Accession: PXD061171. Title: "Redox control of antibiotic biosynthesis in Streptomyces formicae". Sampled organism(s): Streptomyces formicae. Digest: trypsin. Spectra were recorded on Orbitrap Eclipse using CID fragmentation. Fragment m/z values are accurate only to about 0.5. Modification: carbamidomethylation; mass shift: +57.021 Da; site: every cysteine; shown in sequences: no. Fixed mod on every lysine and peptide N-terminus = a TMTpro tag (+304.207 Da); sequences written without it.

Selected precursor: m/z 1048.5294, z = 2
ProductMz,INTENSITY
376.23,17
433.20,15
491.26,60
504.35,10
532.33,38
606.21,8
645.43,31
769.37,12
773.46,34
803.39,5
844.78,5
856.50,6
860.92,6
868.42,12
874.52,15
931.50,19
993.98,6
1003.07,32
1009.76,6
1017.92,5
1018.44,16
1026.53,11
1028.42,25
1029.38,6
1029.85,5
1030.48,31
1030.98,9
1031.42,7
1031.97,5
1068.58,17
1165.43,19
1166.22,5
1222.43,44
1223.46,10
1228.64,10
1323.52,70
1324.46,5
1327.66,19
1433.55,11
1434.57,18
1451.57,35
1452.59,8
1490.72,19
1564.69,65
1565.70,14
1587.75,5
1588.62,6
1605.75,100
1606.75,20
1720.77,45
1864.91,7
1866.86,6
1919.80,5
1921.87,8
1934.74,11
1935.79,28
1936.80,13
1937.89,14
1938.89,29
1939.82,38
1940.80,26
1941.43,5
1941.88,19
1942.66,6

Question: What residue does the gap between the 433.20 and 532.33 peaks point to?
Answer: Peak-to-peak difference 99.13; matches valine (V), residue mass 99.07.

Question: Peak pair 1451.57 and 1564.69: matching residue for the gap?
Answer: The gap equals 113.12 and corresponds to leucine or isoleucine (L/I), which has a residue mass of 113.08.

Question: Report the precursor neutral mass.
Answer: Mass (neutral) 2095.044 Da, computed as (m/z − 1.00728) × 2.

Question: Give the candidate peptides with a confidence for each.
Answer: {"AGVLQTGHCVYDTASGR": "99%"}

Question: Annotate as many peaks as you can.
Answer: y5 491.26; y6 606.21; y7 769.37; y8 868.42; y9 1028.42; y10 1165.43; y11 1222.43; y12 1323.52; y13 1451.57; y14 1564.69; y16 1720.77; y16²⁺ 860.92; b1 376.23; b2 433.20; b3 532.33; b4 645.43; b5 773.46; b6 874.52; b7 931.50; b8 1068.58; b9 1228.64; b10 1327.66; b11 1490.72; b12 1605.75; b12²⁺ 803.39; b15 1864.91; b16 1921.87; y13-H2O 1433.55; y13-NH3 1434.57; b6-H2O 856.50; b12-H2O 1587.75; b12-NH3 1588.62; a3 504.35; y9 M+1 1029.38; y11 M+1 1223.46; y12 M+1 1324.46; y13 M+1 1452.59; y14 M+1 1565.70; b12 M+1 1606.75